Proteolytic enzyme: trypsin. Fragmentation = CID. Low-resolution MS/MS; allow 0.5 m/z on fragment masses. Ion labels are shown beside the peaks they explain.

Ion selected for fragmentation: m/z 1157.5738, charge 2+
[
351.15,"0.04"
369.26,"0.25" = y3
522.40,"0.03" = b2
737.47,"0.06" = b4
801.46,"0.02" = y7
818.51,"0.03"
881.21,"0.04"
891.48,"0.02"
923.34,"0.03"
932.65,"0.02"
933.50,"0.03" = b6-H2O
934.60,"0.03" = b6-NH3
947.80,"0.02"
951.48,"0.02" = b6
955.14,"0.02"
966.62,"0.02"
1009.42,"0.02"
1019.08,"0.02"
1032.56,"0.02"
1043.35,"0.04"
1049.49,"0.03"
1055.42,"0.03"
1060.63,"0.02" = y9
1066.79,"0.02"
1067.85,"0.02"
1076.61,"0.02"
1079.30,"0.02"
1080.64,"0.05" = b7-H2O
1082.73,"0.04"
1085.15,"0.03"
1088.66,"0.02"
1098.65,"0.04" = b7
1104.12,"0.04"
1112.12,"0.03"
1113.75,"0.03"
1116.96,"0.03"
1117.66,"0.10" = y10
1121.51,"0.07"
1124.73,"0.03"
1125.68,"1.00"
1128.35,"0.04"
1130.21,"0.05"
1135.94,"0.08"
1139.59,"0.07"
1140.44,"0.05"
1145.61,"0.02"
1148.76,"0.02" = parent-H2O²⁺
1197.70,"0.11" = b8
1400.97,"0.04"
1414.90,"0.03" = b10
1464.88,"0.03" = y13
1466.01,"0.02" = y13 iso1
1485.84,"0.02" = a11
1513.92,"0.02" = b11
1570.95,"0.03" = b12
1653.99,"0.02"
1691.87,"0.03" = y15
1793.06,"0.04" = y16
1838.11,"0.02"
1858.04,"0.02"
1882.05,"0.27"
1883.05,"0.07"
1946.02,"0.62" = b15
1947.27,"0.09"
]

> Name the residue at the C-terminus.
Arginine (R).

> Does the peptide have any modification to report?
Yes, this peptide has a TMT 6/10/11-plex tag on the N-terminus, carbamidomethylation on C10 and oxidation on M13.

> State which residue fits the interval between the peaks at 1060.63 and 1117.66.
It works out to 57.03, which fits glycine (G) (residue mass 57.02).

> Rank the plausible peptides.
{"(tmt)-YETNLTFVGC(cam)VGM(ox)LDPPR": "99%"}